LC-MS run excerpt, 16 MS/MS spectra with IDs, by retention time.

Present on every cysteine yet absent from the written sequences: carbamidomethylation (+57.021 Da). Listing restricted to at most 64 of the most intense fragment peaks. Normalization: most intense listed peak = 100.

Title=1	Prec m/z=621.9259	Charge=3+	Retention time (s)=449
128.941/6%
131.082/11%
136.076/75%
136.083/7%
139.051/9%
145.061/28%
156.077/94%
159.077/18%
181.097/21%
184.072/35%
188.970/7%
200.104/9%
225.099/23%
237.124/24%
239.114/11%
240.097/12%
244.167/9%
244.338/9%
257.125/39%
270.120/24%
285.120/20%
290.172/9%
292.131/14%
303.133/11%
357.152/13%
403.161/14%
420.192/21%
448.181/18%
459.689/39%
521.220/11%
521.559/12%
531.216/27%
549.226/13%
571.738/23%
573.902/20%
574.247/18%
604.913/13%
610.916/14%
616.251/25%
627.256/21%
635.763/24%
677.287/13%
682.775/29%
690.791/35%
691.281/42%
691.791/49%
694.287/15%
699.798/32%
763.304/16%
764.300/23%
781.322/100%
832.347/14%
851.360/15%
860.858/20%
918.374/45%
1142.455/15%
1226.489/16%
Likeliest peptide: GSGTYQQSHHSYSSSNH
Confidence in the match: firm, 99%
Elemental formula: C76H106N26O30
Calculated mass: 1862.7568 Da
Peak annotations: 156.077: y_1+, 270.120: y_2+, 357.152: y_3+, 531.216: y_5+, 694.287: y_6+, 781.322: y_7+, 918.374: y_8+, 459.689: y_8++, 1142.455: y_10+, 571.738: y_10++, 635.763: y_11++, 699.798: y_12++, 145.061: b_2+, 303.133: b_4+, 763.304: y_7-H2O+, 764.300: y_7-NH3+, 627.256: y_11-NH3++, 690.791: y_12-H2O++, 691.281: y_12-NH3++, 851.360: y_15-H2O++, 184.072: b_3-H2O+, 285.120: b_4-H2O+, 448.181: b_5-H2O+, 616.251: p-NH3+++, 131.082: int GT-CO, 159.077: int GT, 225.099: int SH, 257.125: int QQ, 292.131: int YQ, 420.192: int YQQ, 136.076: imm. Y

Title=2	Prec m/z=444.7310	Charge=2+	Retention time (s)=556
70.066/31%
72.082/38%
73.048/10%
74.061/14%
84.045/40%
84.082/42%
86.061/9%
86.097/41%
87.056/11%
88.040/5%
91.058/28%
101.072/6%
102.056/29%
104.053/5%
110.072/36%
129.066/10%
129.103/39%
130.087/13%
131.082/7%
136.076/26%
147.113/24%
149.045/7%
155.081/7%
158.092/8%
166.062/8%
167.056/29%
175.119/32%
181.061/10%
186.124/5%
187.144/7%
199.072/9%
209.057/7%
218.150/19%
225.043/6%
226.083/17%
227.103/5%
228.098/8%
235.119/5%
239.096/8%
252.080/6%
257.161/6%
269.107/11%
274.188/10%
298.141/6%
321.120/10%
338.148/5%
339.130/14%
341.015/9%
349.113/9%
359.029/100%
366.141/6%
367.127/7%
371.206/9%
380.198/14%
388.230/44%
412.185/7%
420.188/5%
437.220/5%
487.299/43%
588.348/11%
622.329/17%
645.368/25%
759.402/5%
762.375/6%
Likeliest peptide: ENGTVNVR
Confidence in the match: firm, 99%
Elemental formula: C35H61N13O14
Calculated mass: 887.4461 Da
Peak annotations: 175.119: y_1+, 274.188: y_2+, 388.230: y_3+, 487.299: y_4+, 588.348: y_5+, 645.368: y_6+, 158.092: y_1-NH3+, 257.161: y_2-NH3+, 371.206: y_3-NH3+, 226.083: b_2-H2O+, 102.056: a_1+, 72.082: imm. V, 74.061: imm. T, 84.045: imm. E-H2O, 87.056: imm. N

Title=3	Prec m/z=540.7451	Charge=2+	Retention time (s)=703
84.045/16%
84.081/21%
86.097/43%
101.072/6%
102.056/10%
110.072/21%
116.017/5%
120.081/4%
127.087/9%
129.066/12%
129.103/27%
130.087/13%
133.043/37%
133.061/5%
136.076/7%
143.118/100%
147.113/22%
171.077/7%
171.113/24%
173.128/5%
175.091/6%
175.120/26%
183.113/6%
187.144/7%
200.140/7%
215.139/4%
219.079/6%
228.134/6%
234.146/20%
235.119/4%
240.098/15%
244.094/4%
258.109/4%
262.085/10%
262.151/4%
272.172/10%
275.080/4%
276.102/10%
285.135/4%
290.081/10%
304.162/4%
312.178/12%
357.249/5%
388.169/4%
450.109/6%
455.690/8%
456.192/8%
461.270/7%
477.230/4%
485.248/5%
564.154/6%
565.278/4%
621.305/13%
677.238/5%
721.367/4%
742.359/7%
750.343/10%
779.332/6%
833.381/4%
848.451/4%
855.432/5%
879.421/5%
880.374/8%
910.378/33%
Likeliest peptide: AVCECNLSK
Confidence in the match: firm, 99%
Elemental formula: C42H73N13O16S2
Calculated mass: 1079.4740 Da
Peak annotations: 147.113: y_1+, 234.146: y_2+, 461.270: y_4+, 621.305: y_5+, 750.343: y_6+, 910.378: y_7+, 455.690: y_7++, 171.113: b_2+, 129.103: y_1-H2O+, 130.087: y_1-NH3+, 143.118: a_2+, 450.109: int CEC, 564.154: int CECN, 84.045: imm. E-H2O, 84.081: imm. K-NH3, 86.097: imm. L/I, 102.056: imm. E, 133.043: imm. C(cam), 456.192: y_7++ 13C

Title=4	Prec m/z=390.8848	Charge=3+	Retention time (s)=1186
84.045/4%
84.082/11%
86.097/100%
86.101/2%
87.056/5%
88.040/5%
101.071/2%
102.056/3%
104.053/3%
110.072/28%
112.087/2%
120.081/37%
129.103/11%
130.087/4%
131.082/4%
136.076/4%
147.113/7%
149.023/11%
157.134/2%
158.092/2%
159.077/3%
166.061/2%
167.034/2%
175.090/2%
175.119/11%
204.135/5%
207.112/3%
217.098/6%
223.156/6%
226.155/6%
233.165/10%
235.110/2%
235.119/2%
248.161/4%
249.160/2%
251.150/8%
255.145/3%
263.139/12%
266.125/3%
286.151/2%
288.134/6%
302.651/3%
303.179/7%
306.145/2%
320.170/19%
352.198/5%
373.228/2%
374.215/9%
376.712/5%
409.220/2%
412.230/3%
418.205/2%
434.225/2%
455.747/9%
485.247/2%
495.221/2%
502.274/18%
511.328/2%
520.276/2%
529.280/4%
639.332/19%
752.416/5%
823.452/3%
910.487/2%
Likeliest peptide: IFSALHQAQR
Confidence in the match: firm, 99%
Elemental formula: C52H83N17O14
Calculated mass: 1169.6305 Da
Peak annotations: 175.119: y_1+, 303.179: y_2+, 374.215: y_3+, 502.274: y_4+, 639.332: y_5+, 320.170: y_5++, 752.416: y_6+, 376.712: y_6++, 823.452: y_7+, 412.230: y_7++, 910.487: y_8+, 455.747: y_8++, 529.280: y_9++, 158.092: y_1-NH3+, 286.151: y_2-NH3+, 485.247: y_4-NH3+, 520.276: y_9-H2O++, 233.165: a_2+, 131.082: int SA-CO, 159.077: int SA, 223.156: int LH-CO, 251.150: int LH, 266.125: int HQ, 288.134: int FSA-H2O, 306.145: int FSA, 409.220: int SALH, 84.045: imm. Q-NH3, 86.097: imm. L/I, 101.071: imm. Q, 110.072: imm. H, 112.087: imm. R-NH3, 120.081: imm. F

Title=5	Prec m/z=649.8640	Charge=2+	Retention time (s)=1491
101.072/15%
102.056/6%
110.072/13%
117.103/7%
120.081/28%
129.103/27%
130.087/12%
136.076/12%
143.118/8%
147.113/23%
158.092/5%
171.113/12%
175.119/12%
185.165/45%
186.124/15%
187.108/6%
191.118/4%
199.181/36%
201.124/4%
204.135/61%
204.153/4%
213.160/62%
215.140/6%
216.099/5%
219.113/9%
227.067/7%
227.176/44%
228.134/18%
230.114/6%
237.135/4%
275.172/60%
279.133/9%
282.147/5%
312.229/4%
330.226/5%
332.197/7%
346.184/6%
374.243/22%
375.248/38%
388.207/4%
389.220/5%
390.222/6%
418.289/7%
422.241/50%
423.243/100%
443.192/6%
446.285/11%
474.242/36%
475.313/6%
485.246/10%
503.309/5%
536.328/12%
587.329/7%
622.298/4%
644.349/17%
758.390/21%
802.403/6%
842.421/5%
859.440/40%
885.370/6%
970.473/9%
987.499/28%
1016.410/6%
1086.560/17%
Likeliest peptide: VLVQTNGIGANGR
Confidence in the match: firm, 99%
Elemental formula: C54H95N19O18
Calculated mass: 1297.7102 Da
Peak annotations: 175.119: y_1+, 346.184: y_3+, 474.242: y_5+, 587.329: y_6+, 644.349: y_7+, 758.390: y_8+, 859.440: y_9+, 987.499: y_10+, 1086.560: y_11+, 213.160: b_2+, 312.229: b_3+, 158.092: y_1-NH3+, 842.421: y_9-NH3+, 970.473: y_10-NH3+, 485.246: y_10-H2O++, 185.165: a_2+, 228.134: int GIG, 101.072: imm. Q

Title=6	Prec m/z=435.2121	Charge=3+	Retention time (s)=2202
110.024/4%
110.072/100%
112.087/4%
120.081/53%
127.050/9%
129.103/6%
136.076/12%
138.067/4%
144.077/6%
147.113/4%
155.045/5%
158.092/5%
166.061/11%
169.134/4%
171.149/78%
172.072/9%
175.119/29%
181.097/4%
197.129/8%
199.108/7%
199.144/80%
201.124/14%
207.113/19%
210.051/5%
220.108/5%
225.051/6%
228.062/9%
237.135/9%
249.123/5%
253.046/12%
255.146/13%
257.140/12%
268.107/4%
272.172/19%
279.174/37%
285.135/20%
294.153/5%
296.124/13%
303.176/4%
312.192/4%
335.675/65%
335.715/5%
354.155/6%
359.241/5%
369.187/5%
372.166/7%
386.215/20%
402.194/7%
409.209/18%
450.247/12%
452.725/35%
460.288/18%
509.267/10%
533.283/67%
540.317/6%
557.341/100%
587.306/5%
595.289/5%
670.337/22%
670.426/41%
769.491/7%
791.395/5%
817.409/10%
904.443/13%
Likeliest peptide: NGDISFHFNPR
Confidence in the match: firm, 99%
Elemental formula: C58H82N18O17
Calculated mass: 1302.6105 Da
Peak annotations: 175.119: y_1+, 272.172: y_2+, 386.215: y_3+, 533.283: y_4+, 670.337: y_5+, 335.675: y_5++, 817.409: y_6+, 409.209: y_6++, 904.443: y_7+, 452.725: y_7++, 509.267: y_8++, 595.289: y_10++, 172.072: b_2+, 158.092: y_1-NH3+, 255.146: y_2-NH3+, 369.187: y_3-NH3+, 155.045: b_2-NH3+, 144.077: a_2+, 201.124: int IS, 257.140: int FH-CO, 285.135: int FH, 354.155: int SFH-H2O, 372.166: int SFH, 110.072: imm. H, 112.087: imm. R-NH3, 120.081: imm. F
Apparently also in the isolation window: VVLPTIAR/2 at m/z 434.79, with 199.144: b_2+, 359.241: y_3+, 460.288: y_4+, 557.341: y_5+, 670.426: y_6+, 769.491: y_7+

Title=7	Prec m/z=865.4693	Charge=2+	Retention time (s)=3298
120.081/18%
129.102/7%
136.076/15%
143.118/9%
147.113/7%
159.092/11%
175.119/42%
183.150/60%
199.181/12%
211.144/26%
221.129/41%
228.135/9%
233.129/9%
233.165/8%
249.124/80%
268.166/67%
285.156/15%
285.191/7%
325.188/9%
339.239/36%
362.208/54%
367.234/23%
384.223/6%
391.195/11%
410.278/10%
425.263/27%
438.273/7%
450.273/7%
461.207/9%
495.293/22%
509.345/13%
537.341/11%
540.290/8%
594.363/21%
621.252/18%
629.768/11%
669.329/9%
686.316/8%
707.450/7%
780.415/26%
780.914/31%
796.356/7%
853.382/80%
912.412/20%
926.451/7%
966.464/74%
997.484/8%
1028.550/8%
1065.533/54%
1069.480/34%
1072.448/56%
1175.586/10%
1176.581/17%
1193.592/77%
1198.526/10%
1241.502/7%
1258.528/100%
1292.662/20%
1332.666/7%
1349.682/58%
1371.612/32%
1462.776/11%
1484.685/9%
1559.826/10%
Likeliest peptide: GLPLGVQVIGNQYTDR
Confidence in the match: firm, 99%
Elemental formula: C76H124N22O24
Calculated mass: 1728.9159 Da
Peak annotations: 175.119: y_1+, 391.195: y_3+, 796.356: y_6+, 853.382: y_7+, 966.464: y_8+, 1065.533: y_9+, 1193.592: y_10+, 1292.662: y_11+, 1349.682: y_12+, 1462.776: y_13+, 1559.826: y_14+, 780.415: y_14++, 268.166: b_3+, 438.273: b_5+, 537.341: b_6+, 1175.586: y_10-H2O+, 1332.666: y_12-NH3+, 143.118: a_2+, 410.278: a_5+, 509.345: a_6+, 285.156: int GVQ, 367.234: int PLGV, 384.223: int GVQV, 495.293: int PLGVQ, 594.363: int PLGVQV, 136.076: imm. Y, 780.914: y_14++ 13C

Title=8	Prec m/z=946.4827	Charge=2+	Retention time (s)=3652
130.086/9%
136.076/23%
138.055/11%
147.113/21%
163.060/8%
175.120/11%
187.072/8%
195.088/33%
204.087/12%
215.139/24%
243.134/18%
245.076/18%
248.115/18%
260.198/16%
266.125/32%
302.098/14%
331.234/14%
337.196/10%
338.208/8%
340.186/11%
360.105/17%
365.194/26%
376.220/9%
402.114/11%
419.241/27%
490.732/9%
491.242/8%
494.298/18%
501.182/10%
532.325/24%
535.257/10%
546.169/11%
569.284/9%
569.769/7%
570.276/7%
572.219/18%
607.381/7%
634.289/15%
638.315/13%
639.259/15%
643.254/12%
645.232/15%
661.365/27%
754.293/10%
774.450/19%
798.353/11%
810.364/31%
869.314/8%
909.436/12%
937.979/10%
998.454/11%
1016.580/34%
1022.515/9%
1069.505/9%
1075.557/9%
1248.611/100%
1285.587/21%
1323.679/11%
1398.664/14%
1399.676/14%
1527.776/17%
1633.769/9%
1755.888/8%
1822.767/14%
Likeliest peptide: HGAVGFNDSLASELYALK
Confidence in the match: firm, 99%
Elemental formula: C85H130N22O27
Calculated mass: 1890.9476 Da
Peak annotations: 147.113: y_1+, 260.198: y_2+, 331.234: y_3+, 494.298: y_4+, 607.381: y_5+, 1323.679: y_12+, 1527.776: y_14+, 195.088: b_2+, 266.125: b_3+, 365.194: b_4+, 569.284: b_6+, 798.353: b_8+, 1069.505: b_11+, 535.257: b_11++, 1285.587: b_13+, 1398.664: b_14+, 130.086: y_1-NH3+, 248.115: b_3-H2O+, 490.732: b_10-H2O++, 569.769: b_12-H2O++, 634.289: b_13-H2O++, 337.196: a_4+, 136.076: imm. Y, 570.276: b_12-H2O++ 13C, 1399.676: b_14+ 13C
Apparently also in the isolation window: GEDEDVPELVGDFDAASK/2 at m/z 946.93, with 187.072: b_2+, 302.098: b_3+, 376.220: y_4+, 546.169: b_5+, 638.315: y_6+, 810.364: y_8+, 909.436: y_9+, 1022.515: y_10+, 1248.611: y_12+

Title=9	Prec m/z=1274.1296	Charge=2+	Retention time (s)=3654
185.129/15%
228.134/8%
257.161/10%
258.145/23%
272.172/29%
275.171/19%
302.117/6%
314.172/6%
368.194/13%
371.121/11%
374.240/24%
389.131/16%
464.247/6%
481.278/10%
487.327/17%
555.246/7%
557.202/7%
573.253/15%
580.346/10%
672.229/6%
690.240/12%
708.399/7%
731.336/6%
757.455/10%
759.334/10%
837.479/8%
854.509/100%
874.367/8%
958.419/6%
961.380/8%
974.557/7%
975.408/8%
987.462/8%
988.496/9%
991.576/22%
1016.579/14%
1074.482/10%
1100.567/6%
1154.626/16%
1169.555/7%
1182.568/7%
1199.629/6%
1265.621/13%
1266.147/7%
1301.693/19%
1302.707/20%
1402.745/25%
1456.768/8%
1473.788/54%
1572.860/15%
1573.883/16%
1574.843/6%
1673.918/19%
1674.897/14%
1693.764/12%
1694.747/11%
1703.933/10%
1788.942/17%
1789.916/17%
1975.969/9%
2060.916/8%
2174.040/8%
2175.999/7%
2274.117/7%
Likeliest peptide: AIEGSDWDTVATFYHPNGVIVQK
Confidence in the match: firm, 99%
Elemental formula: C116H171N29O36
Calculated mass: 2546.2442 Da
Peak annotations: 275.171: y_2+, 374.240: y_3+, 487.327: y_4+, 757.455: y_7+, 854.509: y_8+, 991.576: y_9+, 1154.626: y_10+, 1301.693: y_11+, 1402.745: y_12+, 1473.788: y_13+, 1572.860: y_14+, 1673.918: y_15+, 1788.942: y_16+, 185.129: b_2+, 314.172: b_3+, 573.253: b_6+, 759.334: b_7+, 874.367: b_8+, 975.408: b_9+, 1074.482: b_10+, 1693.764: b_15+, 2060.916: b_19+, 2174.040: b_20+, 257.161: y_2-H2O+, 258.145: y_2-NH3+, 837.479: y_8-NH3+, 974.557: y_9-NH3+, 1456.768: y_13-NH3+, 555.246: b_6-H2O+, 731.336: a_7+, 1265.621: p-NH3++, 228.134: int VQ, 302.117: int DW, 368.194: int PNGV, 389.131: int EGSD, 481.278: int PNGVI, 580.346: int PNGVIV, 1302.707: y_11+ 13C

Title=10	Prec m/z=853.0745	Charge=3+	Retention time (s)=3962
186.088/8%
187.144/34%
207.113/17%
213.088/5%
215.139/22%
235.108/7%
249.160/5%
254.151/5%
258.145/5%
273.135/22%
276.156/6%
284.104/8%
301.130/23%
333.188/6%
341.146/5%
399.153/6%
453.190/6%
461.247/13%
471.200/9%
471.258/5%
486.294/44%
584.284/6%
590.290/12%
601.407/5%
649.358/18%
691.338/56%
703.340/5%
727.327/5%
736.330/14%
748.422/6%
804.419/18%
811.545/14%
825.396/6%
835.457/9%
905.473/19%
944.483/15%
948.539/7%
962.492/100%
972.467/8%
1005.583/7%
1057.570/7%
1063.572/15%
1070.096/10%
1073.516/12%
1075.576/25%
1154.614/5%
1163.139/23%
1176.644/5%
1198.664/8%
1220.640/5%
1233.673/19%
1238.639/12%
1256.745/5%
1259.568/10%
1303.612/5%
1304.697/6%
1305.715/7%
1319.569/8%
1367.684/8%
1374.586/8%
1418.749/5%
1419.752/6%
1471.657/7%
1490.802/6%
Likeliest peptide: NWSTITNMNGAEYIGTITEQSAR
Confidence in the match: firm, 99%
Elemental formula: C108H169N31O39S
Calculated mass: 2556.1915 Da
Peak annotations: 333.188: y_3+, 461.247: y_4+, 590.290: y_5+, 691.338: y_6+, 804.419: y_7+, 905.473: y_8+, 962.492: y_9+, 1075.576: y_10+, 1238.639: y_11+, 1367.684: y_12+, 301.130: b_2+, 703.340: b_6+, 1319.569: b_12+, 944.483: y_9-H2O+, 1057.570: y_10-H2O+, 1220.640: y_11-H2O+, 284.104: b_2-NH3+, 471.200: b_4-H2O+, 584.284: b_5-H2O+, 273.135: a_2+, 187.144: int TI-CO, 215.139: int TI

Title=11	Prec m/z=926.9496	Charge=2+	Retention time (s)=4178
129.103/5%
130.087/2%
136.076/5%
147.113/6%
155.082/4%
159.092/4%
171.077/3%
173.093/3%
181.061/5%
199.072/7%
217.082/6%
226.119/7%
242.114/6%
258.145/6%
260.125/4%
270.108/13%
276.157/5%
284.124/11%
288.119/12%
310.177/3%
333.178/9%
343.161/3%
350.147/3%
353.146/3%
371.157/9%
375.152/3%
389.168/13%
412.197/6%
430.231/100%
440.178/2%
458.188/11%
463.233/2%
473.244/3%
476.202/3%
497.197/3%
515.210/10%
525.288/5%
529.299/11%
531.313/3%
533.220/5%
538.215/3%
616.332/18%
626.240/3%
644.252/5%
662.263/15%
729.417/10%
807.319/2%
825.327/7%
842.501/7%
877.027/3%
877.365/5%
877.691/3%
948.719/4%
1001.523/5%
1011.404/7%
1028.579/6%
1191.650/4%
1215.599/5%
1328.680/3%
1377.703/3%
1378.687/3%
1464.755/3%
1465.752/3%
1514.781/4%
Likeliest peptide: [+42.0106]-SSATSGEYWLISVPGEK
Confidence in the match: good, 90%
Elemental formula: C83H125N19O29
Calculated mass: 1851.8891 Da
Peak annotations: 147.113: y_1+, 276.157: y_2+, 333.178: y_3+, 430.231: y_4+, 529.299: y_5+, 616.332: y_6+, 729.417: y_7+, 842.501: y_8+, 1028.579: y_9+, 1191.650: y_10+, 1377.703: y_12+, 217.082: b_2+, 288.119: b_3+, 389.168: b_4+, 476.202: b_5+, 533.220: b_6+, 662.263: b_7+, 825.327: b_8+, 1011.404: b_9+, 129.103: y_1-H2O+, 130.087: y_1-NH3+, 258.145: y_2-H2O+, 199.072: b_2-H2O+, 270.108: b_3-H2O+, 371.157: b_4-H2O+, 458.188: b_5-H2O+, 515.210: b_6-H2O+, 644.252: b_7-H2O+, 807.319: b_8-H2O+, 260.125: a_3+, 155.082: int PG, 173.093: int AT, 284.124: int PGE, 375.152: int TSGE, 463.233: int YWL, 136.076: imm. Y, 159.092: imm. W

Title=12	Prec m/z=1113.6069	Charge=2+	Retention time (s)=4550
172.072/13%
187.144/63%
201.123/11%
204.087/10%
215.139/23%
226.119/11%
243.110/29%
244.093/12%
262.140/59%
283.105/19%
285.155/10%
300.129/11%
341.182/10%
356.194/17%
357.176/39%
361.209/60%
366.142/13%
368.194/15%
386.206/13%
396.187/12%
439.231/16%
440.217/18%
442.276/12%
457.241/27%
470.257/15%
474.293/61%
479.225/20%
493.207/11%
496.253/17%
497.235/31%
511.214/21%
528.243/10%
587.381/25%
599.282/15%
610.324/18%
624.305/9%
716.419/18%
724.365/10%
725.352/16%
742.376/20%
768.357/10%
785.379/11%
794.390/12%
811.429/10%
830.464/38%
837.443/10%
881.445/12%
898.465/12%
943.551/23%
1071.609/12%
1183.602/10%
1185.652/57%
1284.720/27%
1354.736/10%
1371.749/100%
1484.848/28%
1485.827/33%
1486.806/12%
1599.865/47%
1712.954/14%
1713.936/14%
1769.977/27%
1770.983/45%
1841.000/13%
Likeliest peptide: TIGNAGLDISVNQLNEIIVDK
Confidence in the match: firm, 99%
Elemental formula: C96H164N26O34
Calculated mass: 2225.1903 Da
Peak annotations: 262.140: y_2+, 361.209: y_3+, 474.293: y_4+, 587.381: y_5+, 716.419: y_6+, 830.464: y_7+, 943.551: y_8+, 1071.609: y_9+, 1185.652: y_10+, 1284.720: y_11+, 1371.749: y_12+, 1484.848: y_13+, 1599.865: y_14+, 1712.954: y_15+, 1769.977: y_16+, 1841.000: y_17+, 215.139: b_2+, 386.206: b_4+, 457.241: b_5+, 742.376: b_8+, 1354.736: y_12-NH3+, 368.194: b_4-H2O+, 439.231: b_5-H2O+, 440.217: b_5-NH3+, 496.253: b_6-H2O+, 497.235: b_6-NH3+, 610.324: b_7-NH3+, 724.365: b_8-H2O+, 725.352: b_8-NH3+, 837.443: b_9-H2O+, 187.144: a_2+, 172.072: int GN, 201.123: int IS, 243.110: int NQ, 244.093: int NE, 285.155: int IGN, 300.129: int GNAG, 356.194: int NQL, 357.176: int LNE, 1770.983: y_16+ 13C

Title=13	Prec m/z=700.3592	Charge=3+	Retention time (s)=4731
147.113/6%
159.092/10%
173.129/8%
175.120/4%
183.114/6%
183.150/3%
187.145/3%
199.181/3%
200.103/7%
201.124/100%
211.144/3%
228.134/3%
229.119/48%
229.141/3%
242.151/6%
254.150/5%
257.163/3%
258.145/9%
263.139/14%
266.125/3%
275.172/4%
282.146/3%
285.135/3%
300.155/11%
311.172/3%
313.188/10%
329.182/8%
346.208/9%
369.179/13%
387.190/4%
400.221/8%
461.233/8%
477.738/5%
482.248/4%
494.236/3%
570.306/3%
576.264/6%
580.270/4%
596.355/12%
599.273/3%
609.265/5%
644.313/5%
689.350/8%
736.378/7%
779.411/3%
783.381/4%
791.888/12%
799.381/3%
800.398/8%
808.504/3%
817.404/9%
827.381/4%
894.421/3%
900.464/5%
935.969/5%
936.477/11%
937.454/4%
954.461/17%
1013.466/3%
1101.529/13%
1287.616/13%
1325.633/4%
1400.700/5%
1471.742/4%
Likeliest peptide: DLASIQALWFHQIDDAQK
Confidence in the match: firm, 99%
Elemental formula: C95H143N25O29
Calculated mass: 2098.0484 Da
Peak annotations: 147.113: y_1+, 275.172: y_2+, 346.208: y_3+, 461.233: y_4+, 576.264: y_5+, 689.350: y_6+, 817.404: y_7+, 954.461: y_8+, 477.738: y_8++, 1101.529: y_9+, 1287.616: y_10+, 644.313: y_10++, 1400.700: y_11+, 1471.742: y_12+, 736.378: y_12++, 800.398: y_13++, 900.464: y_15++, 935.969: y_16++, 229.119: b_2+, 300.155: b_3+, 387.190: b_4+, 257.163: y_2-H2O+, 258.145: y_2-NH3+, 329.182: y_3-NH3+, 799.381: y_7-H2O+, 937.454: y_8-NH3+, 791.888: y_13-NH3++, 282.146: b_3-H2O+, 369.179: b_4-H2O+, 201.124: a_2+, 200.103: int QA, 242.151: int IQ, 266.125: int HQ, 285.135: int FH, 313.188: int IQA, 400.221: int ASIQ, 494.236: int HQID, 599.273: int WFHQ, 159.092: imm. W, 936.477: y_16++ 13C

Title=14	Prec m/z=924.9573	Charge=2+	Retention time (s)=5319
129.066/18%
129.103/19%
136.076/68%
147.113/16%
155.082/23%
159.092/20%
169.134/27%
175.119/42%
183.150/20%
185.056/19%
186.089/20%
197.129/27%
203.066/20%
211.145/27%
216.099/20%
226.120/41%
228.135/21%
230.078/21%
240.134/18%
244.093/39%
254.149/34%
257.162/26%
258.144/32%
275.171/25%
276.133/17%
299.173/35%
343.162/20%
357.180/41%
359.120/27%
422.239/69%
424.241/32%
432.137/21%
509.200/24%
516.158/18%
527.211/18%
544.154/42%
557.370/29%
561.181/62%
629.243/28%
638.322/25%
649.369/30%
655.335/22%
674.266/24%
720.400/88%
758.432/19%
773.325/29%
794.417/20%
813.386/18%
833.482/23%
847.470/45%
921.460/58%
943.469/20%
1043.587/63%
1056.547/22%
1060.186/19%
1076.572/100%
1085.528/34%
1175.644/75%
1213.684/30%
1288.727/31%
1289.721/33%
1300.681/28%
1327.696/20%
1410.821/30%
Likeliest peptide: DSDNELVDQIANLFQK
Confidence in the match: firm, 99%
Elemental formula: C79H125N21O30
Calculated mass: 1847.8901 Da
Peak annotations: 147.113: y_1+, 275.171: y_2+, 422.239: y_3+, 649.369: y_5+, 720.400: y_6+, 833.482: y_7+, 1076.572: y_9+, 1175.644: y_10+, 1288.727: y_11+, 203.066: b_2+, 432.137: b_4+, 561.181: b_5+, 674.266: b_6+, 773.325: b_7+, 129.103: y_1-H2O+, 257.162: y_2-H2O+, 258.144: y_2-NH3+, 185.056: b_2-H2O+, 544.154: b_5-NH3+, 299.173: int IAN, 343.162: int VDQ, 357.180: int NEL, 359.120: int DNE, 1289.721: y_11+ 13C

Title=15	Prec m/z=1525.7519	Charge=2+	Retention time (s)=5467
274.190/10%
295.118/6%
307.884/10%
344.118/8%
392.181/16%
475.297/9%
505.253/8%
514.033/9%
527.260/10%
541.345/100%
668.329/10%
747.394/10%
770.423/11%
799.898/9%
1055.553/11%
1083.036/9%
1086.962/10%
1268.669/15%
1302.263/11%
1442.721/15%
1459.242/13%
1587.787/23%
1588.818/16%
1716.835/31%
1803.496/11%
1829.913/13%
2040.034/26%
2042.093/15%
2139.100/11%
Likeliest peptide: LYDYLNDNPLIEFGDVNWVNDPAVVR
Confidence in the match: good, 90%
Elemental formula: C140H204N34O43
Calculated mass: 3049.4822 Da
Peak annotations: 274.190: y_2+, 541.345: y_5+, 770.423: y_7+, 1055.553: y_9+, 1268.669: y_11+, 1587.787: y_14+, 1716.835: y_15+, 1829.913: y_16+, 2040.034: y_18+, 392.181: b_3+, 668.329: b_5+, 344.118: int NDN

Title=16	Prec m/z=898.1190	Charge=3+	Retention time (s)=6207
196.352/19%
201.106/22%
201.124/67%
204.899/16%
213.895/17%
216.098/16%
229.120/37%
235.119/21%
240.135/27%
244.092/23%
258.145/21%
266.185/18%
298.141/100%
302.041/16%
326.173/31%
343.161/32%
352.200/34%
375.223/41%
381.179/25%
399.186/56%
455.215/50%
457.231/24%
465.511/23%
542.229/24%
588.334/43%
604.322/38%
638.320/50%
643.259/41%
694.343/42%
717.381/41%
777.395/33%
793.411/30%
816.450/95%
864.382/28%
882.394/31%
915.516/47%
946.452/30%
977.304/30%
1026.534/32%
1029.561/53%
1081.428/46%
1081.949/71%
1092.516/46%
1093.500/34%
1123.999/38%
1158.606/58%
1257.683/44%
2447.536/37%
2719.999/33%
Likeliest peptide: DEPAETPAAPVEEVVENVVENVVEK
Confidence in the match: good, 90%
Elemental formula: C116H186N28O45
Calculated mass: 2691.3127 Da
Peak annotations: 375.223: y_3+, 588.334: y_5+, 717.381: y_6+, 816.450: y_7+, 915.516: y_8+, 1029.561: y_9+, 1158.606: y_10+, 1257.683: y_11+, 643.259: b_6+, 882.394: b_9+, 258.145: y_2-H2O+, 864.382: b_9-H2O+, 240.135: int PAA, 298.141: int EPA, 326.173: int PVE, 343.161: int VEN, 399.186: int PAET, 455.215: int PVEE, 457.231: int VEEV

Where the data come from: Protein digestion was performed with trypsin. Precursors were fragmented using HCD.